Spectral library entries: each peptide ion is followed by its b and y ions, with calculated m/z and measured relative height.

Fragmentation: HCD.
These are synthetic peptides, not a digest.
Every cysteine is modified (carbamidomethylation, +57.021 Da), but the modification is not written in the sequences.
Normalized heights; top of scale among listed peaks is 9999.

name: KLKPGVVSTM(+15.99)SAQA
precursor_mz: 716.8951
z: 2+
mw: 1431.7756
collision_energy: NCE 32
(218.114 9999) <y2>,(242.186 6539) <b2>,(289.151 1346) <y3>,(370.281 7689) <b3>,(523.218 1539) <y5>,
(529.307 1346) <b10 2+>,(572.823 3462) <b11 2+>,(608.342 7689) <b12 2+>,(623.424 3845) <b6>,(672.371 7689) <b13 2+>,
(722.492 6347) <b7>,(809.524 2115) <b8>,(910.572 1731) <b9>,(1057.607 1731) <b10>,(1063.509 6154) <y11>,
(1144.639 1922) <b11>,(1215.677 8074) <b12>
$$$$

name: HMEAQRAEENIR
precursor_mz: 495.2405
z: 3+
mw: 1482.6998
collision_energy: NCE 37
(175.119 2300) <y1>,(269.107 1899) <b2>,(288.203 300) <y2>,(377.177 200) <b6 2+>,(398.149 200) <b3>,
(402.246 900) <y3>,(444.238 200) <y7 2+>,(469.186 300) <b4>,(477.217 200) <b8 2+>,(508.268 200) <y8 2+>,
(531.289 1100) <y4>,(541.738 400) <b9 2+>,(543.786 2400) <y9 2+>,(597.245 100) <b5>,(598.759 600) <b10 2+>,
(608.307 5000) <y10 2+>,(660.331 1000) <y5>,(673.828 9999) <y11 2+>,(731.368 1999) <y6>
$$$$

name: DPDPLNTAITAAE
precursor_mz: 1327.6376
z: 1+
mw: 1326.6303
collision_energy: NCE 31
(213.087 2900) <b2>,(328.114 2199) <b3>,(425.167 1800) <b4>,(538.251 4199) <b5>,(652.294 3899) <b6>,
(753.341 6000) <b7>,(824.378 9999) <b8>,(937.463 6601) <b9>,(1109.547 1899) <b11>
$$$$

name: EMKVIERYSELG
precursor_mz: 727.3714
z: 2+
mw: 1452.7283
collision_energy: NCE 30
(189.123 1600) <y2>,(261.090 500) <b2>,(389.185 1000) <b3>,(488.254 3000) <b4>,(568.792 300) <b9 2+>,
(597.330 4199) <y10 2+>,(601.338 600) <b5>,(633.313 1899) <b10 2+>,(662.850 1300) <y11 2+>,(689.855 1300) <b11 2+>,
(724.362 1300) <y6>,(853.405 3601) <y7>,(886.482 300) <b7>,(966.489 9999) <y8>,(1049.545 400) <b8>,
(1065.557 7099) <y9>,(1193.652 1899) <y10>,(1265.620 800) <b10>
$$$$

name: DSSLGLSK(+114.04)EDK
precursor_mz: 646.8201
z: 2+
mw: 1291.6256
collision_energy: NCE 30
(147.113 200) <y1>,(203.066 600) <b2>,(262.140 500) <y2>,(290.098 1100) <b3>,(391.182 400) <y3>,
(403.182 100) <b4>,(445.733 200) <y7 2+>,(460.204 700) <b5>,(502.275 900) <y8 2+>,(545.791 600) <y9 2+>,
(573.288 200) <b6>,(589.307 200) <y10 2+>,(633.320 800) <y4>,(720.352 3501) <y5>,(833.436 1899) <y6>,
(890.458 9999) <y7>,(1003.542 1600) <y8>,(1090.574 900) <y9>
$$$$

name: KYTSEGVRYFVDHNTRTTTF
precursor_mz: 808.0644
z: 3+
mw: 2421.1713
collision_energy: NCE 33
(166.086 804) <y1>,(267.134 460) <y2>,(292.166 1724) <b2>,(393.213 345) <b3>,(461.243 230) <b8 2+>,
(480.245 230) <b4>,(489.244 574) <y8 2+>,(546.757 345) <y9 2+>,(596.291 230) <y10 2+>,(616.309 460) <b10 2+>,
(625.330 345) <y5>,(665.843 230) <b11 2+>,(723.357 920) <b12 2+>,(726.378 920) <y6>,(765.378 460) <b7>,
(791.886 345) <b13 2+>,(829.408 230) <y13 2+>,(840.421 1839) <y7>,(878.942 230) <y14 2+>,(899.431 345) <b15 2+>,
(907.453 2183) <y15 2+>,(971.974 1035) <y16 2+>,(977.480 6778) <y8>,(1015.490 3103) <y17 2+>,(1066.014 9999) <y18 2+>,
(1092.507 804) <y9>,(1147.545 7816) <y19 2+>,(1191.575 230) <y10>
$$$$

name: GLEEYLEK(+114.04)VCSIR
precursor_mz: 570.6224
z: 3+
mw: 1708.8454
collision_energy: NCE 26
(171.113 3401) <b2>,(175.119 800) <y1>,(268.136 500) <y4 2+>,(288.203 400) <y2>,(300.155 900) <b3>,
(317.671 300) <y5 2+>,(375.235 1800) <y3>,(429.198 600) <b4>,(438.740 1899) <y6 2+>,(503.261 1600) <y7 2+>,
(535.266 6298) <y4>,(538.767 300) <b8 2+>,(559.803 2400) <y8 2+>,(588.301 200) <b9 2+>,(592.261 500) <b5>,
(634.334 3601) <y5>,(641.335 4399) <y9 2+>,(705.345 500) <b6>,(705.856 3798) <y10 2+>,(770.377 9999) <y11 2+>,
(834.388 500) <b7>,(876.472 1400) <y6>,(1005.515 1800) <y7>,(1076.526 600) <b8>,(1118.599 800) <y8>,
(1175.594 200) <b9>
$$$$

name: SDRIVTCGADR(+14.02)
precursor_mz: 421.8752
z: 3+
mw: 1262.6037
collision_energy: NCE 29
(188.103 200) <y3 2+>,(189.135 2500) <y1>,(203.066 200) <b2>,(286.164 100) <b5 2+>,(296.629 1100) <y5 2+>,
(304.162 1500) <y2>,(336.687 700) <b6 2+>,(347.153 300) <y6 2+>,(359.167 2099) <b3>,(375.199 1600) <y3>,
(432.220 9999) <y4>,(472.251 3300) <b4>,(531.280 600) <y9 2+>,(571.320 4599) <b5>,(588.793 500) <y10 2+>,
(592.251 5297) <y5>,(672.367 1800) <b6>,(693.298 2700) <y6>,(889.420 200) <b8>
$$$$